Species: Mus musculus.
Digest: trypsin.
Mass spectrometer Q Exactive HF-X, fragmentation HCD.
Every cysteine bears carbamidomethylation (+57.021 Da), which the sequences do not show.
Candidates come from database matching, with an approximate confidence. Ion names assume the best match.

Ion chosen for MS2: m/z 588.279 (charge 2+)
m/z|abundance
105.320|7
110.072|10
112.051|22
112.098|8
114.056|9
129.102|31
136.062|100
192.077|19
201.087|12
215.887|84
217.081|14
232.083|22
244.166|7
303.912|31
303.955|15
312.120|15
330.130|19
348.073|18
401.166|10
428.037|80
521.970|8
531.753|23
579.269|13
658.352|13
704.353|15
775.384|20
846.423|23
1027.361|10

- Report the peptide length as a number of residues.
  Number of residues: 11.

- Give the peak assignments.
  m/z 114.056: b1
m/z 129.102: y1-H2O
m/z 201.087: b2
m/z 312.120: b3-H2O
m/z 330.130: b3
m/z 401.166: b4
m/z 531.753: y10^2
m/z 579.269: parent-H2O^2
m/z 704.353: y6
m/z 775.384: y7
m/z 846.423: y8

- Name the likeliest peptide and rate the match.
  [Acetyl]-ASEAACRPSGK
Certainty: near certain, 99%

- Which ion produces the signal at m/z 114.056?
  m/z 114.056 is identified as b1, representing the first residue (A), charge 1+.